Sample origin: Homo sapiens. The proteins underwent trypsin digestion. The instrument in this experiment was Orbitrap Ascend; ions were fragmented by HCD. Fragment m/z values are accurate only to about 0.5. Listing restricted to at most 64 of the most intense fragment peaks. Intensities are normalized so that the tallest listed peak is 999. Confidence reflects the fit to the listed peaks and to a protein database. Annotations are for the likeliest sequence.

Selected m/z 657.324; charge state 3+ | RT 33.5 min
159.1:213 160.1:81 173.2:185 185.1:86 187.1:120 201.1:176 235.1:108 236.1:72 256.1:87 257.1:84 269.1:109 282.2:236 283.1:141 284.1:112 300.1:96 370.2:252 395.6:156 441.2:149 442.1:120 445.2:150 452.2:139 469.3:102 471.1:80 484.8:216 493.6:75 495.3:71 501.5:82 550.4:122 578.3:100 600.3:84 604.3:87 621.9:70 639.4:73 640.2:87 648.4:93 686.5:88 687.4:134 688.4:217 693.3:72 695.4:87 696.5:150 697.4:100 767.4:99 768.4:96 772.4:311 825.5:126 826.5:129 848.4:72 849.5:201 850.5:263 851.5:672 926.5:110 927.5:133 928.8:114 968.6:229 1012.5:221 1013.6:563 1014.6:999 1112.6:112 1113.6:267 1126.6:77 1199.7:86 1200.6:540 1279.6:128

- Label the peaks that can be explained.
    185.1 y1
  256.1 y2
  452.2 b8²⁺
  471.1 y4
  484.8 y9²⁺
  493.6 b9-NH3²⁺
  550.4 b10²⁺
  600.3 y5
  640.2 y12²⁺
  772.4 y7
  968.6 y9
  1279.6 y12

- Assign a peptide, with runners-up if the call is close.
  LPNQTHPDVPVGDESQAR[Label:13C(6)15N(4)] (near certain)

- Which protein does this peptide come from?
  Serine--tRNA ligase, mitochondrial (SARS2, Q9NP81), residues 170 to 187.

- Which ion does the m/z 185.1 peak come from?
  m/z 185.1 corresponds to y1, i.e. the last residue (R), charge 1+.